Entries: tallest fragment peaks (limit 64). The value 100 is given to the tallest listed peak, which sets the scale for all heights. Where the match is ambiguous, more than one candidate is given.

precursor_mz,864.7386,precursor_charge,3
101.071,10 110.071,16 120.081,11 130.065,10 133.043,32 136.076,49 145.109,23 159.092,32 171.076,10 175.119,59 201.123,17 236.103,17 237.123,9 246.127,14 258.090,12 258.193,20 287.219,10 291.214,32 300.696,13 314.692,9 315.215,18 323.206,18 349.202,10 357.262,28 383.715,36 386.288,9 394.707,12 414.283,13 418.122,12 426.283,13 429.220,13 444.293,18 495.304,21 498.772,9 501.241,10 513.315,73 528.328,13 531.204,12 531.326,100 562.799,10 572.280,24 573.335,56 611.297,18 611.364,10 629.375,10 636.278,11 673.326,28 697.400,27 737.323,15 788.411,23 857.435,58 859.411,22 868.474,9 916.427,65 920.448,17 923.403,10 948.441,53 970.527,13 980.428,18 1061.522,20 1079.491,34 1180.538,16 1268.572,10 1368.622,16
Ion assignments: imm C(cam) at 133.043, imm Y at 136.076, tag ion at 145.109, imm W at 159.092, y1 at 175.119, b1 at 258.193, b2 at 357.262, internal-PC(cam)C(cam) at 418.122, b3-H2O at 426.283, b3 at 444.293, y4-CH4SO at 501.241, b4-H2O at 513.315, internal-PC(cam)C(cam)I at 531.204, b4 at 531.326, y5-CH4SO at 572.280, y5 at 636.278, y6-CH4SO at 673.326, y6 at 737.323, b6 at 788.411, y7-CH4SO at 859.411, y8-CH4SO at 916.427, a7 at 920.448, y7 at 923.403, b7 at 948.441, y8 at 980.428, b8 at 1061.522, y9-CH4SO at 1079.491, y10-CH4SO at 1180.538, y12-CH4SO at 1368.622
Candidates:
1. (itraq4)-LVSSPC(cam)C(cam)IVTSTYGWTANM(ox)ER (confident, 99%)
Calculated monoisotopic mass: 2591.1940 Da | Precursor mass error: -0.0 ppm | Share of listed intensity explained: 59% | Bond coverage: 12 of 20 | From protein: Heat shock protein HSP 90-beta (Hsp90ab1, P11499) | Species: Mus musculus | Order not fixed by the main ion series: P5-C6, V9-Y13, A17-E20

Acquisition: Derived from Mus musculus. Conditions of this sample: material: sperm; itraq mix: Cmtm4 knockout and wild type. Digestion enzyme: trypsin. What were the spectra measured on? Q Exactive.